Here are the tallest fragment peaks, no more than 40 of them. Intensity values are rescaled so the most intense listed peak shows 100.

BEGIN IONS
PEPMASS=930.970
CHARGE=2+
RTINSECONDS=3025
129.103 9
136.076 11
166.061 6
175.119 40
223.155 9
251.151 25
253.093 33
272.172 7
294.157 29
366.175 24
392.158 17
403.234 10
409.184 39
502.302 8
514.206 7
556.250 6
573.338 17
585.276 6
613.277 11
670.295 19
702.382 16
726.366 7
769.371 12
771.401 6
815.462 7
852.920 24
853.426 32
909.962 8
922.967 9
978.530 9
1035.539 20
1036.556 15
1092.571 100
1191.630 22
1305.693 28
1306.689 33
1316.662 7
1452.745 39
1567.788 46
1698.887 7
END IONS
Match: [+43.0058]-LHDFNVGGYIEAVLDR
Conf.: highly likely
Modifications: carbamylation on the N-terminus
Chemical formula: C83H125N23O26
Explained intensity: 79%
Observed mass: 1859.925 Da
Ion assignments: a1 (129.10) | imm(Y) (136.08) | y1 (175.12) | HD internal (253.09) | b2 (294.16) | y3 (403.23) | b3 (409.18) | y4 (502.30) | HDFN internal (514.21) | b4 (556.25) | y5 (573.34) | b5 (670.30) | y6 (702.38) | b6 (769.37) | y7 (815.46) | y15++ (852.92) | y15++ isotope (853.43) | y8 (978.53) | y9 (1035.54) | y10 (1092.57) | y11 (1191.63) | y12 (1305.69) | y12 isotope (1306.69) | y13 (1452.75) | y14 (1567.79)

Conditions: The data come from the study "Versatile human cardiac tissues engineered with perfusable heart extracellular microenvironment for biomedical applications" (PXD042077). The sample analysed here came from Sus scrofa domesticus. Experimental condition: material: decellularized heart extracellular matrix hydrogel. The sample was digested using trypsin. Instrument used: Q Exactive HF. Fragmentation used: HCD.